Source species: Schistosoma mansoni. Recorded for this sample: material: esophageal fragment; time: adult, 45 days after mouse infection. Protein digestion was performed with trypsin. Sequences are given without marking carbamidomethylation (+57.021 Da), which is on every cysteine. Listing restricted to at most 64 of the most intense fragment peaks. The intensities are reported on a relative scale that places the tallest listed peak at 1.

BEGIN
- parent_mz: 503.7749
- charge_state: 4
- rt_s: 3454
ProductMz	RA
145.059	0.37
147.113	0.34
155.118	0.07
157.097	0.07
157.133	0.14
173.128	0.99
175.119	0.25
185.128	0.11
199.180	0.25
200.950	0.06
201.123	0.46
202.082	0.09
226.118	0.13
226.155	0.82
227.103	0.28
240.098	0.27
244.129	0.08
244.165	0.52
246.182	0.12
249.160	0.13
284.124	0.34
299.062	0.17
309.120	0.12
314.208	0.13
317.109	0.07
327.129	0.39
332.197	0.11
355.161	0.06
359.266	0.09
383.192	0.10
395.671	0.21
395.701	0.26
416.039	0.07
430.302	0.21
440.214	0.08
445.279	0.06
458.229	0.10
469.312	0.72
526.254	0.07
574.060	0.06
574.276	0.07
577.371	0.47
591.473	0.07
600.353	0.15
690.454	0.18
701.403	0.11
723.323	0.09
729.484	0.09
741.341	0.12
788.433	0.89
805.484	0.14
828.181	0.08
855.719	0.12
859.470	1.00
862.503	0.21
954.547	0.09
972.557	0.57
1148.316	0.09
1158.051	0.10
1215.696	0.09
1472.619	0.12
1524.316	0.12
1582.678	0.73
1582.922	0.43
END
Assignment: EQSLPEGVSIIASTMPKPK
Confidence in the match: almost certain
Other candidates: nothing close
Modifications: none
Formula: C88H150N22O29S
Monoisotopic mass: 2011.0660 Da
Mass error: +2.2 ppm
From protein: Antigen Sm21.7 (SM21.7, P32070)
Organism: Schistosoma mansoni
Measured neutral mass: 2011.070 Da
Order not fixed by the main ion series: E1-L4, P5-G7, V8-I10, P16-K17
Peak identities:
| m/z | ion |
|---|---|
| 147.113 | y1 |
| 226.118 | int GVS-H2O |
| 226.155 | y2-H2O |
| 240.098 | b2-H2O |
| 244.129 | int GVS |
| 244.165 | y2 |
| 284.124 | int PEG |
| 314.208 | int SII |
| 327.129 | b3-H2O |
| 383.192 | int PEGV |
| 440.214 | b4-H2O |
| 458.229 | b4 |
| 469.312 | y4 |
| 600.353 | y5 |
| 701.403 | y6 |
| 723.323 | b7-H2O |
| 741.341 | b7 |
| 788.433 | y7 |
| 859.470 | y8 |
| 954.547 | y9-H2O |
| 972.557 | y9 |
Probable second peptide in the scan: SGGDLFALVK (2+), giving b3 202.082, y2 246.182, b4 317.109, y3 359.266, y4 430.302, y5 577.371, y6 690.454, y7 805.484, y8 862.503